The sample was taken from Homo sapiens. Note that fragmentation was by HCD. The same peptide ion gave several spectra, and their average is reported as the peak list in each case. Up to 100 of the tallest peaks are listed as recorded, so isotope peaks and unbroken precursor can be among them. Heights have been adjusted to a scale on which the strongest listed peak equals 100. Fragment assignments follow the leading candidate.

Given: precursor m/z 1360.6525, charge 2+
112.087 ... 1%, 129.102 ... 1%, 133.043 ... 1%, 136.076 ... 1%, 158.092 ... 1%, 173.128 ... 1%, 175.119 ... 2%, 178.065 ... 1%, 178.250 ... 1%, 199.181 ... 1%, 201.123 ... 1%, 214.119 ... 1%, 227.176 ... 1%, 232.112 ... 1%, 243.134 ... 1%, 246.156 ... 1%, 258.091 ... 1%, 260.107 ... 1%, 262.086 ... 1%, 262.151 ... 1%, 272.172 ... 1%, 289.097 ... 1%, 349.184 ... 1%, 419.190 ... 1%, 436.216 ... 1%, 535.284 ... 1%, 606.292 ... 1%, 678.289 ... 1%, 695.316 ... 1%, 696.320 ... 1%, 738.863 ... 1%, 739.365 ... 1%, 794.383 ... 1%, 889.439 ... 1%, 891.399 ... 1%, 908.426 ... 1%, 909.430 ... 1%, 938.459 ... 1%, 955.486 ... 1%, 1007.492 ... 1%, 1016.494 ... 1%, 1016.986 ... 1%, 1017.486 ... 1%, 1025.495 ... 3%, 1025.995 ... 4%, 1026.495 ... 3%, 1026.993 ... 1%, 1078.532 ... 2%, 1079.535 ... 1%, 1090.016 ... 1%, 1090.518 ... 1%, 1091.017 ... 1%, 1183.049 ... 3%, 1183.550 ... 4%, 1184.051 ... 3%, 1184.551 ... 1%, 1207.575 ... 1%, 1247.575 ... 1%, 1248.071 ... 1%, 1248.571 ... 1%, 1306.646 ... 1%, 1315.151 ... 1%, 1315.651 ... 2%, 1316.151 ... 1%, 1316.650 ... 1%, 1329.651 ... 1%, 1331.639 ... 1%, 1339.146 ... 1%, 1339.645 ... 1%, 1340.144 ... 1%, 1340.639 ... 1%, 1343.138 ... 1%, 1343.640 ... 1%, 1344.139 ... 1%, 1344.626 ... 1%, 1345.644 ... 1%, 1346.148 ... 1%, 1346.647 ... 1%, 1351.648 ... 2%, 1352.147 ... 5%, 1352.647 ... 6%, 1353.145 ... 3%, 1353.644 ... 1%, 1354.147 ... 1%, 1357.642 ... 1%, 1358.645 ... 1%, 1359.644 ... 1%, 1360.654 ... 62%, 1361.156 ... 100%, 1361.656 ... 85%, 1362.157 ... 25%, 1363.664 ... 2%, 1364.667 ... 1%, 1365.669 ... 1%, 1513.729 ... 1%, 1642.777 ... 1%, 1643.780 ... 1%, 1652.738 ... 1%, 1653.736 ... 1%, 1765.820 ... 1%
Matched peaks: Imm-R-NH3 (112.09), Imm-C(cam) (133.04), y1-NH3 (158.09), y1 (175.12), a2 (199.18), internal VN (214.12), b2 (227.18), internal VC(+57.02)-CO (232.11), internal LE (243.13), internal VC(+57.02) (260.11), y2 (262.15), y3 (349.18), y4-NH3 (419.19), y4 (436.22), y5 (535.28), y6-NH3 (678.29), y6 (695.32), y6 13C (696.32), y7 (794.38), y8-NH3 (891.40), y8 (908.43), y8 13C (909.43), b8-NH3 (938.46), b8 (955.49), y9 (1007.49), y18-H2O^2+ (1016.49), y18-NH3^2+ (1016.99), y18-NH3^2+ 13C (1017.49), y18^2+ (1025.50), y18^2+ 13C (1026.00), y18^2+ 13C2 (1026.50), y18^2+ 13C3 (1026.99), y10 (1078.53), y10 13C (1079.54), y19^2+ (1090.02), y19^2+ 13C (1090.52), y19^2+ 13C2 (1091.02), y21^2+ (1183.05), y21^2+ 13C (1183.55), y21^2+ 13C2 (1184.05), y21^2+ 13C3 (1184.55), y11 (1207.58), y22^2+ (1247.58), y22^2+ 13C (1248.07), y22^2+ 13C2 (1248.57), y12 (1306.65), a11 (1329.65), y13-H2O (1345.64), y13-H2O 13C (1346.65), prec-H2O^2+ (1351.65), prec-NH3^2+ (1352.15), prec-NH3^2+ 13C (1352.65), prec-NH3^2+ 13C2 (1353.15), prec-NH3^2+ 13C3 (1353.64), b11 (1357.64), b11 13C (1358.65), b11 13C2 (1359.64), prec^2+ (1360.65), prec^2+ 13C (1361.16), prec^2+ 13C2 (1361.66), prec^2+ 13C3 (1362.16), y13 (1363.66), y13 13C (1364.67), y13 13C2 (1365.67), b13 (1513.73), b14 (1642.78), b14 13C (1643.78), y15 (1652.74), y15 13C (1653.74), y16 (1765.82)
Peptide: LLEGEEQRLC(+57.02)EGVEAVNVC(+57.02)VSSSR
Match confidence: 99%
Elemental formula: C110H186N34O42S2
Calculated mass: 2719.2905 Da
Protein match: Keratin, type II cuticular Hb3 (KRT83, P78385)
Position in protein: 414-437
Species: Homo sapiens
Order not fixed by the main ion series: G4-E5, Q7-R8, C10-E11